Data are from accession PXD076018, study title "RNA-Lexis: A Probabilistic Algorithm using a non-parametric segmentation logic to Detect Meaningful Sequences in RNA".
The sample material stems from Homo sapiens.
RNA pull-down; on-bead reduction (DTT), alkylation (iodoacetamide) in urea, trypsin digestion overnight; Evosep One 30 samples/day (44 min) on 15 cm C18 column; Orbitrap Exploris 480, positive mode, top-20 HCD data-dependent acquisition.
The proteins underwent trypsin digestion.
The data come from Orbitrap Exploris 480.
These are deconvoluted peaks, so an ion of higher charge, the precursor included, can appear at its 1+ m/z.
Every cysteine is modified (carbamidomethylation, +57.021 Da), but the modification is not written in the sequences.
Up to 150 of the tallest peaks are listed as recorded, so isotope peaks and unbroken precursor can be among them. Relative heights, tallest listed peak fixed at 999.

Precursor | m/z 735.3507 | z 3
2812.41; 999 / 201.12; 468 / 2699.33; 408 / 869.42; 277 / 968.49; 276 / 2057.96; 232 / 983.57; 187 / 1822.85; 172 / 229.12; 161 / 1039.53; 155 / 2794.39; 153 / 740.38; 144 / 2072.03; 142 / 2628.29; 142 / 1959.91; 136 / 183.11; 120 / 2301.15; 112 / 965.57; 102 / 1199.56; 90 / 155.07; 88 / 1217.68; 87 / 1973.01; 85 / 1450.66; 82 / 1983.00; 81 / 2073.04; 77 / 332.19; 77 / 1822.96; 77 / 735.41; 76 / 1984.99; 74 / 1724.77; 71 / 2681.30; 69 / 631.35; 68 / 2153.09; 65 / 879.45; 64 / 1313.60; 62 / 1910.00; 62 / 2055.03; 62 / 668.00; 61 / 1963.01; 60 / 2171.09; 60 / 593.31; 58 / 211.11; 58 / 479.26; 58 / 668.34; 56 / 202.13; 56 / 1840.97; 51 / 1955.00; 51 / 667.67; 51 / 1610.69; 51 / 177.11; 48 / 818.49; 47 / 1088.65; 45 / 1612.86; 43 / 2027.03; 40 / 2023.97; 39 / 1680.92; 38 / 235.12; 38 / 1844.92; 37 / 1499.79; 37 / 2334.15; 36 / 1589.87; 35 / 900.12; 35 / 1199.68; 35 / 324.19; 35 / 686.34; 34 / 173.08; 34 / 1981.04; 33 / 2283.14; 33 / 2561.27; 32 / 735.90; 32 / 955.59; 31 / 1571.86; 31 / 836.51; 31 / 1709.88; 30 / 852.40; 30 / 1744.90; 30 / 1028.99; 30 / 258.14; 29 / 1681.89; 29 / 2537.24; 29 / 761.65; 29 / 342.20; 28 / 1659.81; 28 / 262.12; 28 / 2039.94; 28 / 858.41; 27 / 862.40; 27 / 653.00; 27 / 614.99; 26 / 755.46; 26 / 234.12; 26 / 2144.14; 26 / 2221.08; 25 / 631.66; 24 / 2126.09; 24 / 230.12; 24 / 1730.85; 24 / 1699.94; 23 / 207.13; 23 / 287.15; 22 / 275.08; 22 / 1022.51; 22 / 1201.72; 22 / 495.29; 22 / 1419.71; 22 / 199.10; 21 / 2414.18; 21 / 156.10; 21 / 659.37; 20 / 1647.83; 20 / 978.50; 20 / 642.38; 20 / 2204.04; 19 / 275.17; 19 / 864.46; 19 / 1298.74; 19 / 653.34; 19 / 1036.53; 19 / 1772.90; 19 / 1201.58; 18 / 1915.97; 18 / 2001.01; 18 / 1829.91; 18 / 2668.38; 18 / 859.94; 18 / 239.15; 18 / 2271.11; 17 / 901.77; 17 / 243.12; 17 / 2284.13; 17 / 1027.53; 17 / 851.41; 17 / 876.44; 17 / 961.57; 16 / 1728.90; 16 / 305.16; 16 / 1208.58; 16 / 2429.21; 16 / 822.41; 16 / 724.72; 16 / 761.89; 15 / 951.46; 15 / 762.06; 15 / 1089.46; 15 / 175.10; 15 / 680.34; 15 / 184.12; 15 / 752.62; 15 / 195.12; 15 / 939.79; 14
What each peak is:
258.14	y2-NH3
275.17	y2
332.19	y3
479.26	y4
593.31	y5
740.38	y6
851.41	y7-H2O
862.40	y14++
869.42	y7
951.46	y8-NH3
968.49	y8
1039.53	y9
1199.56	y10
1313.60	y11
1450.66	y12
1610.69	y13
1822.85	y15
1959.91	y16
2039.94	y17-NH3
2204.04	p
Putative peptide: FPHVLCHNCAVEFNFGQK 0.90
Modifications: only the fixed ones | Chemical formula: C99H142N28O26S2 | Share of listed intensity explained: 20% | Bonds covered: 15 of 17 | Cleavage: one end was not made by the enzyme | Order not fixed by the main ion series: F1-P2, Q17-K18